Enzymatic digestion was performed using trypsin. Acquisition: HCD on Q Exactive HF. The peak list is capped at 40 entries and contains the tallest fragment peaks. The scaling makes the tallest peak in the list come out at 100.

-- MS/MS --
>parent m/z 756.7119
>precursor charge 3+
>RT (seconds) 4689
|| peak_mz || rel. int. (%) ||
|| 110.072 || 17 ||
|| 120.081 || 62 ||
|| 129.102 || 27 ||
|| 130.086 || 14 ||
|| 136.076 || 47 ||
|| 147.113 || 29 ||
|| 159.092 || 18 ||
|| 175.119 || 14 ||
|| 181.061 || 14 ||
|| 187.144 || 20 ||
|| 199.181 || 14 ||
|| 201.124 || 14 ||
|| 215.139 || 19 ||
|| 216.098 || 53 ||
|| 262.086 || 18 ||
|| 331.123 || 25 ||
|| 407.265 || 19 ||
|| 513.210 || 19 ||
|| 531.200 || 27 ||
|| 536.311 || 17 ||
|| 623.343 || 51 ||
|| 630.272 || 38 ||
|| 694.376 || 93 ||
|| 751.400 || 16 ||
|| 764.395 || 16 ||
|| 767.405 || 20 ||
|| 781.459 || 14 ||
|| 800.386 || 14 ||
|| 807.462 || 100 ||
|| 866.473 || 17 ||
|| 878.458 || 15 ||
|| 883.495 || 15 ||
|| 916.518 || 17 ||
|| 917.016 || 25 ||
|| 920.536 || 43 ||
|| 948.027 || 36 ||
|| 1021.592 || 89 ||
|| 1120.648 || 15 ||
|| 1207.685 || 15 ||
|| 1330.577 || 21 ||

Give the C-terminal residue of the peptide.
Lysine (K).

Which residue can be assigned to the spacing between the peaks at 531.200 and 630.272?
Subtraction gives 99.072, which matches the residue mass of valine (V) (99.068).

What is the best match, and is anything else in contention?
SQDAEVGDGTTSVTLLASEFLK (very high, 99%)

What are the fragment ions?
* 120.081 = immonium F
* 129.102 = y1-H2O
* 130.086 = y1-NH3
* 147.113 = y1
* 187.144 = internal-TL-CO
* 201.124 = internal-VT
* 215.139 = internal-TL
* 216.098 = b2
* 331.123 = b3
* 407.265 = y3
* 531.200 = b5
* 536.311 = y4
* 623.343 = y5
* 630.272 = b6
* 694.376 = y6
* 807.462 = y7
* 920.536 = y8
* 1021.592 = y9
* 1120.648 = y10
* 1207.685 = y11
* 1330.577 = b14-H2O

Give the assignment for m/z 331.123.
The peak at m/z 331.123 is b3: the first 3 residues (SQD), charge 1+.

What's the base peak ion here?
That's y7 at m/z 807.462, in other words the last 7 residues (LASEFLK), charge 1+.

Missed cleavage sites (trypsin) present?
None present.